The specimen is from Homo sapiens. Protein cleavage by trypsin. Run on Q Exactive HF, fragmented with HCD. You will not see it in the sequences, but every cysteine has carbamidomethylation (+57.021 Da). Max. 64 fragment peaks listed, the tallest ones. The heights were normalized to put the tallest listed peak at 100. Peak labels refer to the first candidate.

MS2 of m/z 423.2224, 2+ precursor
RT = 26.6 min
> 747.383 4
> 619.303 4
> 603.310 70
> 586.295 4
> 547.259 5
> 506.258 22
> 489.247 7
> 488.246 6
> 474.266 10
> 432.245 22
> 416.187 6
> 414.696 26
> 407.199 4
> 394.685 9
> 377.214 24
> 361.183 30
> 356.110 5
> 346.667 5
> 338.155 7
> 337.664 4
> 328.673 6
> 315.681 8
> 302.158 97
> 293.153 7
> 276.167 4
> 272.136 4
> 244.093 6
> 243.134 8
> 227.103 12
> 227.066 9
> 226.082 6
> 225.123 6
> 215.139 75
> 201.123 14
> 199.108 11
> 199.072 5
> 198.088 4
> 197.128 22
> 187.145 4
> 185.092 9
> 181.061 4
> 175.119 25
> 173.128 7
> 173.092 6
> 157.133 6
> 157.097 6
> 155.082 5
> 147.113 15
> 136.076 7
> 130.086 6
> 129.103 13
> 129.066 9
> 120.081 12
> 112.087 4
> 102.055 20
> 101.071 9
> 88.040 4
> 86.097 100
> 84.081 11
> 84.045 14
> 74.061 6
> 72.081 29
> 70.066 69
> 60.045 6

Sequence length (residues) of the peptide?
The peptide is 7 residues long.

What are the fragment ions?
175.119 -> y1, 276.167 -> y2, 377.214 -> y3, 506.258 -> y4, 603.310 -> y5, 302.158 -> y5++, 243.134 -> b2, 488.246 -> y4-H2O, 293.153 -> y5-H2O++, 225.123 -> b2-H2O, 102.055 -> a1, 215.139 -> a2, 199.108 -> internal PE-CO, 227.103 -> internal PE, 70.066 -> P immonium, 74.061 -> T immonium, 84.045 -> E-H2O immonium, 86.097 -> L/I immonium, 112.087 -> R-NH3 immonium

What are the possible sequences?
EIPETTR (0.98)

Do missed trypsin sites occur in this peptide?
No, none.

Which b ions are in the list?
b2.